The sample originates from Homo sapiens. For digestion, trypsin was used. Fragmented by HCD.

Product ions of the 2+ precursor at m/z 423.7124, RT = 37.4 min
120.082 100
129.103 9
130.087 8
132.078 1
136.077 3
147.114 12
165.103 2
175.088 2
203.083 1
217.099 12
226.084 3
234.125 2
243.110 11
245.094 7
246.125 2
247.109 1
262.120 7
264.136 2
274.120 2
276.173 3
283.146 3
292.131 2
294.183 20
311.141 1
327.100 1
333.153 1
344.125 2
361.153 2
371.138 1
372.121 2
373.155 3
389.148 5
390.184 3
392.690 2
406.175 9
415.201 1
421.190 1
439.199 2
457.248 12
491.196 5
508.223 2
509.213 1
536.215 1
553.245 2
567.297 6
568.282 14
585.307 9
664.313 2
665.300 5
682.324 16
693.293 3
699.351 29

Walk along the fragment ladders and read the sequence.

With a charge of 2+, the precursor at m/z 423.7124 amounts to 845.410 Da as a neutral molecule.

y series, reading in from the C-terminus, initial value water plus a proton (19.018):
y1 147.114: +128.096 = K
y2 294.183: +147.069 = F
y3 457.248: +163.065 = Y
y4 585.307: +128.059 = Q
y5 699.351: +114.044 = N
How far from the last y ion to MH+? 147.07 = F

Reading the b ions from the N-terminus, with a proton (1.007) as the start:
b2 262.120: +261.113 = possibly F + N (order not shown)
b3 390.184: +128.064 = Q
b4 553.245: +163.061 = Y
What remains between the final b ion and the whole peptide (MH+, less water)? 275.16 = possibly F + K (order not shown)

Peptide: FNQYFK | calculated mass: 845.407 Da.

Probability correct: 99%
What each peak is:
147.114 y1 +K
294.183 y2 +F
457.248 y3 +Y
585.307 y4 +Q
699.351 y5 +N
262.120 b2 +FN
390.184 b3 +Q
553.245 b4 +Y
129.103 y1-H2O
130.087 y1-NH3
276.173 y2-H2O
567.297 y4-H2O
568.282 y4-NH3
682.324 y5-NH3
245.094 b2-NH3
373.155 b3-NH3
536.215 b4-NH3
234.125 a2
415.201 prec-NH3^2
243.110 int NQ
264.136 int QY-CO
283.146 int YF-CO
292.131 int QY
311.141 int YF
406.175 int NQY
439.199 int QYF
120.082 immonium F
136.077 immonium Y